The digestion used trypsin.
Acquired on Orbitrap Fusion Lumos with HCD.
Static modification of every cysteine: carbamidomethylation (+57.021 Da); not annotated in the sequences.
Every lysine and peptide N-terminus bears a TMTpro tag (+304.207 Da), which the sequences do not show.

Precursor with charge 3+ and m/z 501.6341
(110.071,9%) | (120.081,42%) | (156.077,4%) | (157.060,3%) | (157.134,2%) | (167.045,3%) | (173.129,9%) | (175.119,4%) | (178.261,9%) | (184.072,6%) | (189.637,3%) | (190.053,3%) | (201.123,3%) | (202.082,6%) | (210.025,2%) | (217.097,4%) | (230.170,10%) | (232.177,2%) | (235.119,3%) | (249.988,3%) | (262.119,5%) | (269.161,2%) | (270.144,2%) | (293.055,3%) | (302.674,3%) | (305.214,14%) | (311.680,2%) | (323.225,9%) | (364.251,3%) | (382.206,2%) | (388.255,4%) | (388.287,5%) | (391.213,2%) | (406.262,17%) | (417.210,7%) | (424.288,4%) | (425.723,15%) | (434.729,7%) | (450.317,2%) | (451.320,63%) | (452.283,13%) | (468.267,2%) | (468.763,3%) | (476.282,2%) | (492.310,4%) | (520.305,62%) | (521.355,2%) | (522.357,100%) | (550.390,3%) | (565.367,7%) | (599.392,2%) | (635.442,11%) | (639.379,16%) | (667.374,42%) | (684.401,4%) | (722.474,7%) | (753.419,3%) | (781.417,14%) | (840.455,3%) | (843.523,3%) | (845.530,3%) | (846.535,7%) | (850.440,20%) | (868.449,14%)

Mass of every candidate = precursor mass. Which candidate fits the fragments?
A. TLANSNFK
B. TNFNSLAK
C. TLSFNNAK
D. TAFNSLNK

Option B: TNFNSLAK.

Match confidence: secure
Fragment annotation: 522.36 -> y2+ | 451.32 -> y1+ | 520.31 -> b2+ | 667.37 -> b3+ | 120.08 -> imm(F) | 850.44 -> b5-H2O+ | 406.26 -> b1+ | 639.38 -> a3+ | 868.45 -> b5+ | 781.42 -> b4+ | 305.21 -> intact tag | 635.44 -> y3+ | 173.13 -> int. SL-CO | 722.47 -> y4+ | 184.07 -> int. NS-H2O | 202.08 -> int. NS | 262.12 -> int. NF | 492.31 -> a2+ | 840.46 -> a5+ | 201.12 -> int. SL | 753.42 -> a4+